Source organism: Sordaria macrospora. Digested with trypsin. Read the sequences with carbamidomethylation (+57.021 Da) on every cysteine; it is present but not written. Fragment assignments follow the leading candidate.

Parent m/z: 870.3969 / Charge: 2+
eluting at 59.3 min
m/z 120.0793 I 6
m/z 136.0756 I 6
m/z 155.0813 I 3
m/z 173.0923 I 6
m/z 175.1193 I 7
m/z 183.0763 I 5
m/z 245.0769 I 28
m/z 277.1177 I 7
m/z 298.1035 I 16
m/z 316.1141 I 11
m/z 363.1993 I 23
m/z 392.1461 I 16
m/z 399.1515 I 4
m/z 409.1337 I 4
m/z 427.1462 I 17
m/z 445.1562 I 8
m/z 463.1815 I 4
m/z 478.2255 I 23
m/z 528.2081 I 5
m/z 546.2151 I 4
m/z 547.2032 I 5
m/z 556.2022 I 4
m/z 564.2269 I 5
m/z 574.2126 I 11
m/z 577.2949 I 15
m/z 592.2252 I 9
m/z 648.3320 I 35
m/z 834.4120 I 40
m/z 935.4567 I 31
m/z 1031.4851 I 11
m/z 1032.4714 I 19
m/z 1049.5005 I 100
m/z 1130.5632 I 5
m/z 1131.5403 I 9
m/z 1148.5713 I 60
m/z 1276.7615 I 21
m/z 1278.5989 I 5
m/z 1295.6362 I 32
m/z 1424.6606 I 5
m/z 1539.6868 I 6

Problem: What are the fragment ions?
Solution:
  120.0793 imm. F
  173.0923 a(2)
  175.1193 y(1)
  183.0763 b(2)-H2O
  245.0769 DE internal
  277.1177 EF internal
  298.1035 b(3)-H2O
  316.1141 b(3)
  363.1993 y(3)
  392.1461 DEF internal
  427.1462 b(4)-H2O
  445.1562 b(4)
  463.1815 ADEF internal
  478.2255 y(4)
  564.2269 a(5)
  574.2126 b(5)-H2O
  577.2949 y(5)
  592.2252 b(5)
  648.3320 y(6)
  834.4120 y(7)
  935.4567 y(8)
  1031.4851 y(9)-H2O
  1032.4714 y(9)-NH3
  1049.5005 y(9)
  1130.5632 y(10)-H2O
  1131.5403 y(10)-NH3
  1148.5713 y(10)
  1295.6362 y(11)

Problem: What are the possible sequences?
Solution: EADEFVNTWAVDSTR (prob. 0.99)

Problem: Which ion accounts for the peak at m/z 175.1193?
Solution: m/z 175.1193 is assigned as y(1), that is, the last residue (R), charge 1+.